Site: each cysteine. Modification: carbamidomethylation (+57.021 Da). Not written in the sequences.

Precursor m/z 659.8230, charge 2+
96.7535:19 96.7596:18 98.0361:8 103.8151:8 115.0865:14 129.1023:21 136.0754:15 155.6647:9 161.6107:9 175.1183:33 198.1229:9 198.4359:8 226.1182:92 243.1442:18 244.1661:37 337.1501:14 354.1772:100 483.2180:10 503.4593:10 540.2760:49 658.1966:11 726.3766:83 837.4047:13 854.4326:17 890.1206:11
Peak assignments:
- 244.1661: y2
- 726.3766: y6
- 854.4326: y7
- 540.2760: y9(2+)
- 337.1501: b3
- 129.1023: y1-18
- 837.4047: y7-17
- 354.1772: internal QPQ
- 483.2180: internal PQQE
What it could be:
  (pyro)-QQPQQPQQEPK	0.99
PTMs: cyclisation to pyroglutamate on the N-terminus
Molecular formula: C56H87N17O20
Theoretical neutral mass: 1317.6313 Da
Share of listed intensity explained: 54%
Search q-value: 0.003
Protein: Importin subunit alpha (TRIADDRAFT_56212, B3RXH6)
Residues: 508-518
Residues the ladder does not order: Q1-Q2, P6-E9, P10-K11

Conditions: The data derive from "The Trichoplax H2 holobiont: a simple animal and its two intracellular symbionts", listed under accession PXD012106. Material from Trichoplax sp. H2 was analysed. Sample details: material: whole animals. Proteolysis was carried out with trypsin. The instrument in this experiment was Q Exactive; ions were fragmented by HCD.